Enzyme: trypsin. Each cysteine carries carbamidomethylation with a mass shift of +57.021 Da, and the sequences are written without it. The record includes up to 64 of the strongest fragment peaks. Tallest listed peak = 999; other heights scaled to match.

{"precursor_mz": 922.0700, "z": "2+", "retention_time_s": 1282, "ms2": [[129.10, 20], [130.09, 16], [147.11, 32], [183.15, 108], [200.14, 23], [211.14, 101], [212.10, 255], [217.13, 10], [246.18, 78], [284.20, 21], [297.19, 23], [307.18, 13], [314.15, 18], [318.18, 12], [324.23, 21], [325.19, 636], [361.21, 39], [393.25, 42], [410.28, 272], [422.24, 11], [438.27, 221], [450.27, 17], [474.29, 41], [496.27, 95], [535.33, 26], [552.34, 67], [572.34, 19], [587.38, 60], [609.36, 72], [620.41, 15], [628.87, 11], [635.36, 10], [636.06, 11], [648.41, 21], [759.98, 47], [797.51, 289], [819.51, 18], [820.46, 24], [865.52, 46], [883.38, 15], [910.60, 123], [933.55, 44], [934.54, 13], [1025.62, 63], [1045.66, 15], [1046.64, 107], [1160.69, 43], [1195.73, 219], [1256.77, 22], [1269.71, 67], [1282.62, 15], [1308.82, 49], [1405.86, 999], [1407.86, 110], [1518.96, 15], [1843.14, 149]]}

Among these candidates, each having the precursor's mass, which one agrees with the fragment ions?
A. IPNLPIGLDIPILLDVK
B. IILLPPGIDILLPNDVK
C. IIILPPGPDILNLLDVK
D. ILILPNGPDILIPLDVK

Best fit: A
Tally of matched b and y ions: 22 for A, 5 for B, 7 for C and 10 for D.

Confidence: confident, 99%
Fragment ions: 1405.86: y13+, 325.19: b3+, 797.51: y7+, 410.28: a4+, 212.10: int PN, 438.27: b4+, 1195.73: y11+, 1843.14: parent+, 910.60: y8+, 183.15: a2+, 1046.64: b10+, 211.14: b2+, 496.27: int PIGLD, 246.18: y2+, 609.36: int PIGLDI, 552.34: int PILLD, 1025.62: y9+, 587.38: y5+, 1308.82: y12+, 759.98: y14++, 865.52: y16++, 933.55: b9+, 474.29: y4+, 361.21: y3+, 147.11: y1+, 535.33: b5+, 297.19: a3+, 1256.77: b12+, 324.23: int LPI, 284.20: int IGL, 648.41: b6+, 129.10: y1-H2O+, 130.09: y1-NH3+, 620.41: a6+, 1518.96: y14+, 307.18: b3-H2O+, 422.24: int PNLP